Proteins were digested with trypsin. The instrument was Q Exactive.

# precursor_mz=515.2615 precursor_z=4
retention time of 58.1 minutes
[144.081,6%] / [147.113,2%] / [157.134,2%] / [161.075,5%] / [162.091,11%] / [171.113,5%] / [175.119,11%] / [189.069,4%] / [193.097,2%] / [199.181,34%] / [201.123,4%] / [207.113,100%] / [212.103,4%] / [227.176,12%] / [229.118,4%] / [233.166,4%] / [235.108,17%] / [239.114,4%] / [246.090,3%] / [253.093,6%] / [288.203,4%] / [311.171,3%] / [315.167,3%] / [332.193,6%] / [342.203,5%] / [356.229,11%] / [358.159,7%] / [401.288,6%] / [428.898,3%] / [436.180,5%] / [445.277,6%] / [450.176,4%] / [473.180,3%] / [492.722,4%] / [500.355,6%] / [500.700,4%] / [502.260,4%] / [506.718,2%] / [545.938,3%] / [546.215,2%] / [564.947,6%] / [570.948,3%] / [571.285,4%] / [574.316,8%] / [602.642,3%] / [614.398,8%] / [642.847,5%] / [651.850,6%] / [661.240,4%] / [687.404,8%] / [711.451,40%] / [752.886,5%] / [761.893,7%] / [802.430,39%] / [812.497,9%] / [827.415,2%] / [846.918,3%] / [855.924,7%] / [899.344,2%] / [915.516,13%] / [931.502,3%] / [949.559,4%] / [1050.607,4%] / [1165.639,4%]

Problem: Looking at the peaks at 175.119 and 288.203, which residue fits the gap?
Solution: The observed gap, 113.084, agrees with the residue mass of leucine or isoleucine (L/I), 113.084.

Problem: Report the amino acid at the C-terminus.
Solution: It is arginine (R).

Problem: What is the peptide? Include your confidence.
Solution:
1) SFIGMGYHDTHTPNVILR	99%

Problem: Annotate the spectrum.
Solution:
  161.075 internal GM-CO
  171.113 internal IG
  175.119 y1
  189.069 internal GM
  207.113 a2
  212.103 internal PN
  235.108 b2
  239.114 internal TH
  246.090 internal GMG
  253.093 internal HD
  288.203 y2
  311.171 internal PNV
  356.229 y6^2
  401.288 y3
  473.180 internal GYHD
  500.355 y4
  570.948 y15^3
  571.285 y15^3+i
  574.316 y10-H2O^2
  614.398 y5
  642.847 y11-H2O^2
  651.850 y11^2
  711.451 y6
  752.886 y13-H2O^2
  761.893 y13^2
  812.497 y7
  827.415 y14^2
  846.918 y15-H2O^2
  855.924 y15^2
  949.559 y8
  1050.607 y9
  1165.639 y10
Probable co-eluting peptide: ILDLELNAK/2 at m/z 514.80, with y1 147.113, b2 227.176, y3 332.193, b3 342.203, y4 445.277, y6 687.404, y7 802.430, y8 915.516